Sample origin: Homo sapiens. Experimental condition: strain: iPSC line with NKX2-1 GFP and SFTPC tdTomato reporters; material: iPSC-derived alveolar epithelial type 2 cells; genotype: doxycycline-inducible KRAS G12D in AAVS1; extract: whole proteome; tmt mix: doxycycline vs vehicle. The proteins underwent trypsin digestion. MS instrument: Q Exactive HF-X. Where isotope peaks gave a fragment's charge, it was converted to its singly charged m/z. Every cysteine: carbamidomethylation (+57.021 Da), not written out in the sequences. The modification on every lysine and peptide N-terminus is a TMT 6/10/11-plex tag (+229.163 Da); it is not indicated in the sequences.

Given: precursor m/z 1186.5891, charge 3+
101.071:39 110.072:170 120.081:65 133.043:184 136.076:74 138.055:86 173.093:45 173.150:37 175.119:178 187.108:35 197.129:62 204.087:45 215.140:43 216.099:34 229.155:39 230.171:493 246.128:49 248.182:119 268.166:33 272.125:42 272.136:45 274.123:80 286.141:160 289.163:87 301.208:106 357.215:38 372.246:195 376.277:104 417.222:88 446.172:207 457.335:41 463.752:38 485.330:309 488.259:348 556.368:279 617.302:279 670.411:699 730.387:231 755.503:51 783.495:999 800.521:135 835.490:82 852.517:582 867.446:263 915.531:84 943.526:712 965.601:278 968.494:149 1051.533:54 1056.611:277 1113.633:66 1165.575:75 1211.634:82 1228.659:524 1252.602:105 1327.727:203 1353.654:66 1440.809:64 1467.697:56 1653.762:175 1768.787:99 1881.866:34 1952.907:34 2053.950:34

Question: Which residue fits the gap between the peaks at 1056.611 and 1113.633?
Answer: Gap of 57.022 observed, consistent with residue mass 57.021 for glycine (G).

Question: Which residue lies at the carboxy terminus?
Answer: Arginine, written R.

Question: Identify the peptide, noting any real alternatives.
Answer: AALANLCIGDVITAIDGENTSNM[Oxidation]THLEAQNR [firm, 99%]

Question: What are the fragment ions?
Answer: 101.071 [immonium Q] | 110.072 [immonium H] | 133.043 [immonium C(cam)] | 173.093 [int(TA)] | 175.119 [y1] | 197.129 [int(IT-H2O)] | 215.140 [int(IT)] | 216.099 [int(NT)] | 230.171 [whole tag] | 246.128 [int(LC-CO)] | 272.125 [int(GDV)] | 272.136 [y2-NH3] | 274.123 [int(LC)] | 286.141 [int(IGD)] | 289.163 [y2] | 301.208 [b1] | 372.246 [b2] | 417.222 [y3] | 446.172 [int(CIGD)] | 457.335 [a3] | 485.330 [b3] | 488.259 [y4] | 556.368 [b4] | 617.302 [y5] | 670.411 [b5] | 730.387 [y6] | 755.503 [a6] | 783.495 [b6] | 867.446 [y7] | 915.531 [a7] | 943.526 [b7] | 968.494 [y8] | 1051.533 [y9-CH4SO] | 1056.611 [b8] | 1113.633 [b9] | 1165.575 [y10-CH4SO] | 1211.634 [b10-NH3] | 1228.659 [b10] | 1252.602 [y11-CH4SO] | 1327.727 [b11] | 1353.654 [y12-CH4SO] | 1440.809 [b12] | 1467.697 [y13-CH4SO] | 1653.762 [y15-CH4SO] | 1768.787 [y16-CH4SO] | 1881.866 [y17-CH4SO] | 1952.907 [y18-CH4SO] | 2053.950 [y19-CH4SO]

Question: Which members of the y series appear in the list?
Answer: y1, y2, y3, y4, y5, y6, y7 and y8.